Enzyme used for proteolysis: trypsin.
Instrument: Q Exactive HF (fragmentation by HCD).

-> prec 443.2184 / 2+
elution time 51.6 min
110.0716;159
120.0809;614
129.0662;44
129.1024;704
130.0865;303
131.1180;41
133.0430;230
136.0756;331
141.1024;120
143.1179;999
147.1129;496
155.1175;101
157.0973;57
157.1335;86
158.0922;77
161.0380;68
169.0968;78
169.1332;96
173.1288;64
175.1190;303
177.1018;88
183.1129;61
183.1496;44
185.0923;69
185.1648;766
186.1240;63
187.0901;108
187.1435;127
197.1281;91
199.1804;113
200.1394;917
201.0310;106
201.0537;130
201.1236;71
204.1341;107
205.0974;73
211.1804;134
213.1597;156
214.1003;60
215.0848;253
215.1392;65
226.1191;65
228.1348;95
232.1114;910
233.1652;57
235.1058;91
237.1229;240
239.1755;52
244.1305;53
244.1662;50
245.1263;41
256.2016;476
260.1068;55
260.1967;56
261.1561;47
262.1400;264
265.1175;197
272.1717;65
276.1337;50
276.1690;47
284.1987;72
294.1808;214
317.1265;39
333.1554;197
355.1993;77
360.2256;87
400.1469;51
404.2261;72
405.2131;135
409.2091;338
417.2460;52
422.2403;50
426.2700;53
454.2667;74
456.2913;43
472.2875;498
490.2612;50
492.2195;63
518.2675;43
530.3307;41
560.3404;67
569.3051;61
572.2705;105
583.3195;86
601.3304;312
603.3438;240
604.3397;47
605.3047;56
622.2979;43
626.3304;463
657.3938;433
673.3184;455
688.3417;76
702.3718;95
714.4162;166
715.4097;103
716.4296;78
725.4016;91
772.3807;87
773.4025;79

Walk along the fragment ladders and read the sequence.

The precursor ion at m/z 443.2184 carries charge 2+, so its neutral mass is 884.422 Da.

The y ions, taken from the C-terminus, build up from water plus a proton (19.018):
y1 147.1129: +128.0951 = K
y2 294.1808: +147.0679 = F
y3 422.2403: +128.0595 = Q
y4 569.3051: +147.0648 = F
y5 626.3304: +57.0253 = G
y6 725.4016: +99.0712 = V
Going from the last y ion to the whole peptide (MH+): 160.03 = C(+57.02)

b series, read from the N-terminus, starting from a proton (1.007):
b2 260.1068: +259.0995 = possibly C(+57.02) + V, or M + Q
b3 317.1265: +57.0197 = G

With a calculated mass of 884.421 Da, C[Carbamidomethyl]VGFQFK is the matched peptide.

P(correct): 0.99
Peak assignments: a2 at 232.1114; y1-18 at 129.1024; immonium F at 120.0809; y1 at 147.1129; y5 at 626.3304; y1-17 at 130.0865; a1 at 133.0430; y2 at 294.1808; int. GFQ at 333.1554; y3-17 at 405.2131; y6 at 725.4016; y3-18 at 404.2261; y4 at 569.3051; b2 at 260.1068; y3 at 422.2403; y2-18 at 276.1690; b3 at 317.1265